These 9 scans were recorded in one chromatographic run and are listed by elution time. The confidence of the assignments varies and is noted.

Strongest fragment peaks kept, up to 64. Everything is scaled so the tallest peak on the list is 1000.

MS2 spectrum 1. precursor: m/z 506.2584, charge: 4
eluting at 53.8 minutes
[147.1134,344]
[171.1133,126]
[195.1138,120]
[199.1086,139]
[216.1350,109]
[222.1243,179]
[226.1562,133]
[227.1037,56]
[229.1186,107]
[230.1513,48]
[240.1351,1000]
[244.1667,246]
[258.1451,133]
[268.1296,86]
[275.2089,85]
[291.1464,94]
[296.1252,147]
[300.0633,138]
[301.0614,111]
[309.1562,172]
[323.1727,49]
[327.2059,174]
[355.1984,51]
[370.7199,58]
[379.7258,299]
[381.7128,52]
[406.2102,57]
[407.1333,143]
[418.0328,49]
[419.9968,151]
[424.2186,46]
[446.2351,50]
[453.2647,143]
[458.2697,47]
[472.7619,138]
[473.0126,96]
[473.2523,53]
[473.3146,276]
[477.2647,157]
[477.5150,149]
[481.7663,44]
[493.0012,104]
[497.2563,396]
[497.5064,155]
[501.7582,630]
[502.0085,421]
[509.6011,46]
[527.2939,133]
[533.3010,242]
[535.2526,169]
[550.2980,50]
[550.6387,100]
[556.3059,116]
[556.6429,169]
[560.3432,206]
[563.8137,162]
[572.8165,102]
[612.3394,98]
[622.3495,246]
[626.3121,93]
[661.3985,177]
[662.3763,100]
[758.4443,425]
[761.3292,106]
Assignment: no peptide assigned

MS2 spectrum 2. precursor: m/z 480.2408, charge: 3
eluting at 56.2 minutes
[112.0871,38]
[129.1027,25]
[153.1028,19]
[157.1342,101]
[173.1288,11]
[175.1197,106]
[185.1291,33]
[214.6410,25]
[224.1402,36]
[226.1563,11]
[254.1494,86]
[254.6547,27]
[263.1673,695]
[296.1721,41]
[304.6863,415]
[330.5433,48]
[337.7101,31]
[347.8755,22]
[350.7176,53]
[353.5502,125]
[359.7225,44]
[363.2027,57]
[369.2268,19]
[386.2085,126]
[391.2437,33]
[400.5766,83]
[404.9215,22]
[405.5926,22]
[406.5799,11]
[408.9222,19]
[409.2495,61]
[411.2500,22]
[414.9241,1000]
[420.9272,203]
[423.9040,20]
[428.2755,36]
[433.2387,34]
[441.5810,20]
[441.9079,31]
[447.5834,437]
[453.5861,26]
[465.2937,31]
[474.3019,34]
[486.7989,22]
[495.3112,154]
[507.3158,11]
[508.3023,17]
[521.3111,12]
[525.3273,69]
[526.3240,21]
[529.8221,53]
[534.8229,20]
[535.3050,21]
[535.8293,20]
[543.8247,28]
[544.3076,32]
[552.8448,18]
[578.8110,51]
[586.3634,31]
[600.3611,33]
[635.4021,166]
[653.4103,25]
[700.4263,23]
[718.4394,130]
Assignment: unidentified

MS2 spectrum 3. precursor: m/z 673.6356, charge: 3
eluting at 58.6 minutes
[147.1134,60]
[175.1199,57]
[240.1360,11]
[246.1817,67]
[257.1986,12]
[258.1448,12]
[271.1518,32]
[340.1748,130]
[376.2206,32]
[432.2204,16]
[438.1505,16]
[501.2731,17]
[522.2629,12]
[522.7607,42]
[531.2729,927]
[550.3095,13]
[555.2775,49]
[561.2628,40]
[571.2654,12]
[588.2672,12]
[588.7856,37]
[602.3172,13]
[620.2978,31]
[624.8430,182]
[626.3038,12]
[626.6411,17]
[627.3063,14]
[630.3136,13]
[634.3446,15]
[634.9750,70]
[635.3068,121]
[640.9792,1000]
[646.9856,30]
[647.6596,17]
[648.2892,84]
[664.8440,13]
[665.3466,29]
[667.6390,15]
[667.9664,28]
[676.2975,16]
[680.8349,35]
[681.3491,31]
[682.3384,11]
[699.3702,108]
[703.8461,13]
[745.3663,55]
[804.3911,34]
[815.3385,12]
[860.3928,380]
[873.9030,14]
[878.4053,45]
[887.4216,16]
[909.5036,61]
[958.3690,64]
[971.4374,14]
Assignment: no peptide assigned

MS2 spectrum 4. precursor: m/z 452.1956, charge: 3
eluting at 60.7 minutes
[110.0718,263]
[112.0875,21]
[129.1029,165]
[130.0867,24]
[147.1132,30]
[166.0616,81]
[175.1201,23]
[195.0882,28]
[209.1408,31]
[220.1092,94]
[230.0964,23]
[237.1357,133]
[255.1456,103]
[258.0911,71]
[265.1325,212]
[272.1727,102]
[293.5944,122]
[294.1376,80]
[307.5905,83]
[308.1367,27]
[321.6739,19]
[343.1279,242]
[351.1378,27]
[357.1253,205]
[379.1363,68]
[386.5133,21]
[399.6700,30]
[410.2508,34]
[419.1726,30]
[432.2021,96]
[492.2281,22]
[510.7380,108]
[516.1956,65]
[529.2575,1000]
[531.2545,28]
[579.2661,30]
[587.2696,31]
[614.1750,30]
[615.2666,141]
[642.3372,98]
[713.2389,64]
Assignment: unknown

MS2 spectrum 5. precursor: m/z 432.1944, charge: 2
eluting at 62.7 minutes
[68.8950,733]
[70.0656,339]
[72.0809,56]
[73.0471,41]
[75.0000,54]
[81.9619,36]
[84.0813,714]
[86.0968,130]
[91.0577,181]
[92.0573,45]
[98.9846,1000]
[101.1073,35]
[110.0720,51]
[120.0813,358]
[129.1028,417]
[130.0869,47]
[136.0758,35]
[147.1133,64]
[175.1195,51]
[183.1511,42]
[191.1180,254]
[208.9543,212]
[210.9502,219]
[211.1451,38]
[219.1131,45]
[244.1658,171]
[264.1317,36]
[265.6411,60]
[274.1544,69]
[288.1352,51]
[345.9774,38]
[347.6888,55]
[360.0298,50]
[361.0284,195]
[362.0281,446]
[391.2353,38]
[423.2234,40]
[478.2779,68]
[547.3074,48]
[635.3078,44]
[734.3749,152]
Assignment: unassigned

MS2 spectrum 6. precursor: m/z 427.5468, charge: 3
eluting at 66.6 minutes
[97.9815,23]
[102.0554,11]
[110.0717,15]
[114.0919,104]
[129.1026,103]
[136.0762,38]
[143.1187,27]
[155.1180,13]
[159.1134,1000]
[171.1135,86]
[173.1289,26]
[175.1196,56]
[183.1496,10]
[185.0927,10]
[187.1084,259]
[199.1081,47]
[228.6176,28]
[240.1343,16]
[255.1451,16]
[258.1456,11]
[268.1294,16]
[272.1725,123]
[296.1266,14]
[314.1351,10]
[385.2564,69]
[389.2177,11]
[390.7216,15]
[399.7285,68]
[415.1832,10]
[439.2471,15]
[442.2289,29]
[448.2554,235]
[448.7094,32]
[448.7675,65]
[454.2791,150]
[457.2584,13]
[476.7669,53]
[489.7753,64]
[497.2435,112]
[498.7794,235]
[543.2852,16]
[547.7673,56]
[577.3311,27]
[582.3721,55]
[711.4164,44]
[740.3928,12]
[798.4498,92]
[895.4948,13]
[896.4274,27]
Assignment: SVTPSEKS(ph)LPR (firm, 99%)
Mods: phosphorylation on S8
Molecular formula: C51H90N15O21P
Bonds covered: 6 of 10
Explained peaks:
mz,ion
102.0554,imm E
159.1134,a2
171.1135,internal TP-CO
175.1196,y1
185.0927,internal PS
187.1084,b2
199.1081,internal TP
240.1343,internal EK-H2O
255.1451,y2-NH3
258.1456,internal EK
272.1725,y2
296.1266,internal PSE-H2O
314.1351,internal PSE
385.2564,y3
399.7285,y7-H3PO4++
415.1832,internal TPSE
442.2289,internal PSEK
448.2554,y8-H3PO4++
454.2791,y4-H3PO4
497.2435,y8++
498.7794,y9-H3PO4++
547.7673,y9++
582.3721,y5-H3PO4
711.4164,y6-H3PO4
798.4498,y7-H3PO4
895.4948,y8-H3PO4
896.4274,y7

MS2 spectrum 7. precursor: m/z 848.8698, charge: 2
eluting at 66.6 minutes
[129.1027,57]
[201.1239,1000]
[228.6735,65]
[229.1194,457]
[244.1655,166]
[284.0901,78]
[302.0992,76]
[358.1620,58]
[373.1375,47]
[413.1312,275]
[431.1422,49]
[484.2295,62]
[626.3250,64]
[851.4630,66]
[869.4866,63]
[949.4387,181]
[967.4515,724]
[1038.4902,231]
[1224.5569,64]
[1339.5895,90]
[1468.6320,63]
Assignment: unassigned

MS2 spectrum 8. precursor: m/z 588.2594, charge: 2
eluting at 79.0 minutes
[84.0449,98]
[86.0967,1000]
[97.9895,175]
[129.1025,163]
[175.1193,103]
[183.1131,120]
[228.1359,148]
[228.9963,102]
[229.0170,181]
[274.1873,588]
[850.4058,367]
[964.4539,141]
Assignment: INTGS(ph)FSDVR (tentative, 40%); alternatively INT(ph)GSFSDVR (speculative, 30%); alternatively INTGSFS(ph)DVR (speculative, 15%)
The doubt is over which residue is modified.
Explained peaks, taking the likeliest candidate:
mz,ion
86.0967,imm L/I
175.1193,y1
228.1359,b2
274.1873,y2
850.4058,y8-H3PO4
964.4539,y9-H3PO4

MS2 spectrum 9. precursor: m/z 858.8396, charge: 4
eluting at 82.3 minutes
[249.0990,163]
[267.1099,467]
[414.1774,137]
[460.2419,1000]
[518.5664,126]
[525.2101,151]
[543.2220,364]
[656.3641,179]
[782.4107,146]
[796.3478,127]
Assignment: EHFEPEDDQEHVVESQEYS(ph)ASGS(ph)PVPSEK (speculative, 35%); alternatively EHFEPEDDQEHVVES(ph)QEYSASGS(ph)PVPSEK (speculative, 20%); alternatively EHFEPEDDQEHVVESQEYSAS(ph)GS(ph)PVPSEK (speculative, 15%); alternatively EHFEPEDDQEHVVESQEY(ph)SASGS(ph)PVPSEK (speculative, 10%)
The doubt is over which residue is modified.
Explained peaks, taking the likeliest candidate:
mz,ion
249.0990,b2-H2O
267.1099,b2
414.1774,b3
460.2419,y4
525.2101,b4-H2O
543.2220,b4
656.3641,y6
782.4107,y8-H3PO4

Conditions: The sample was taken from Caenorhabditis elegans. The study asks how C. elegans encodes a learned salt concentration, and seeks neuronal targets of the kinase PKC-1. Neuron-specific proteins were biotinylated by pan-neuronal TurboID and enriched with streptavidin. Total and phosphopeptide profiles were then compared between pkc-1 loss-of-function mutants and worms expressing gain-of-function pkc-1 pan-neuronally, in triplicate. The sample: material: whole animals, neuronal proteins labelled by TurboID; genotype: pan-neuronal pkc-1(A160E) gain of function; pan-neuronal TurboID; time: young adult; extract: streptavidin-enriched proteins, phosphopeptides. The protease here was trypsin. MS2 spectra: HCD, acquired on Q Exactive HF.